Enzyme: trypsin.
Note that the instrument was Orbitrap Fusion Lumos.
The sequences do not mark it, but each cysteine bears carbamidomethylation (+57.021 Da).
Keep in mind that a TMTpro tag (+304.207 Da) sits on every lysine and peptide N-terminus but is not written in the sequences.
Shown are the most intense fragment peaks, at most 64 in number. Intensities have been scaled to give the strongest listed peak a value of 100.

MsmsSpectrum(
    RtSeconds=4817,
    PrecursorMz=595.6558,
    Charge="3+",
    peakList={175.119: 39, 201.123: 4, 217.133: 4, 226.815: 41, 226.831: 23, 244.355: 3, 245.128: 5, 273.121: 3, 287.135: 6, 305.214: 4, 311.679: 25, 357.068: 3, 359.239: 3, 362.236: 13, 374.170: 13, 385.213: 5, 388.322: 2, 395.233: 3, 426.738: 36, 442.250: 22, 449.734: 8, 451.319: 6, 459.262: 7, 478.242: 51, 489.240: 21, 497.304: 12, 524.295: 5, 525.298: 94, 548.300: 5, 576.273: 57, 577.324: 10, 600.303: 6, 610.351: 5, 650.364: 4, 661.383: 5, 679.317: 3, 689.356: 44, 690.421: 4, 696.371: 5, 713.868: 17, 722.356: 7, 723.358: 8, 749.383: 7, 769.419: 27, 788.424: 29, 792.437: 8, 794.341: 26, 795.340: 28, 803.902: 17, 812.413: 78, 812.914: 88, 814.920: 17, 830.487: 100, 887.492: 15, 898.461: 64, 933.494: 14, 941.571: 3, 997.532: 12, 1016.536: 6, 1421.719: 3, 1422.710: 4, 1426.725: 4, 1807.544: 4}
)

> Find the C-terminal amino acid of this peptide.
Arginine (R)

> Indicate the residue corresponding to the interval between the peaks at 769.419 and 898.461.
Gap of 129.042 observed, consistent with residue mass 129.043 for glutamate (E).

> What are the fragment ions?
m/z 175.119: y1 +R
m/z 489.240: y4 +GQE
m/z 576.273: y5 +S
m/z 689.356: y6 +L
m/z 788.424: y7 +V
m/z 887.492: y8 +V
m/z 1016.536: y9 +E
m/z 362.236: b1 +G
m/z 525.298: b2 +Y
m/z 769.419: b4 +PF
m/z 898.461: b5 +E
m/z 997.532: b6 +V
m/z 287.135: y2-17
m/z 497.304: a2
m/z 273.121: int SGQ
m/z 374.170: int PFE
m/z 305.214: whole tag

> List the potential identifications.
- GYPFEVVLSGQER 0.99